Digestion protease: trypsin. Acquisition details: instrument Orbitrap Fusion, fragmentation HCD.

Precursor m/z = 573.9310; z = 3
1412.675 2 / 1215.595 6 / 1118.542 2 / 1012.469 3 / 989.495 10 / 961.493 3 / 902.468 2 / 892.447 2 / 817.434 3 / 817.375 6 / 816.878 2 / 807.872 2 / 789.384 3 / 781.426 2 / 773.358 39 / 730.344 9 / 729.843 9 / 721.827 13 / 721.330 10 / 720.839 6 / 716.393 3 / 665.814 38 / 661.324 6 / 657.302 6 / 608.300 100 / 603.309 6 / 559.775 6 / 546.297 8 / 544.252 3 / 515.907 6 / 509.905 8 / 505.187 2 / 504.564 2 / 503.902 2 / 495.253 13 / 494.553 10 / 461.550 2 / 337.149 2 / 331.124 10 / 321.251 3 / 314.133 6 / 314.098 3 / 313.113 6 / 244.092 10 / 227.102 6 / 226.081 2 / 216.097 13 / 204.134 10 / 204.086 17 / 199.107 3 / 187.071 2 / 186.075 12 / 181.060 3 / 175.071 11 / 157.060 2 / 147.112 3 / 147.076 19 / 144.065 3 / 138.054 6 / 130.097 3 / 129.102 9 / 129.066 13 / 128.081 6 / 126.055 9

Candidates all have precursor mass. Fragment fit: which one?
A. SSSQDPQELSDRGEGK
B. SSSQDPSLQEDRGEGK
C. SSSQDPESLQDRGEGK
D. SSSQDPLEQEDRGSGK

SSSQDPESLQDRGEGK, candidate C.

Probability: 99%
Assignments:
147.11,y1 +K
204.13,y2 +G
546.30,y5 +RGE
661.32,y6 +D
789.38,y7 +Q
902.47,y8 +L
989.50,y9 +S
495.25,y9^2
1118.54,y10 +E
559.78,y10^2
1215.60,y11 +P
608.30,y11^2
665.81,y12^2 +D
729.84,y13^2 +Q
773.36,y14^2 +S
515.91,y14^3
816.88,y15^2 +S
175.07,b2 +SS
505.19,b5 +SQD
129.10,y1-18
657.30,y12-17^2
720.84,y13-18^2
721.33,y13-17^2
807.87,y15-18^2
157.06,b2-18
244.09,b3-18
147.08,a2
187.07,int GE
199.11,int PE-28
216.10,int SQ
227.10,int PE
313.11,int SQD-18
314.13,int PES
331.12,int SQD
721.83,y13-17^2 13C
730.34,y13^2 13C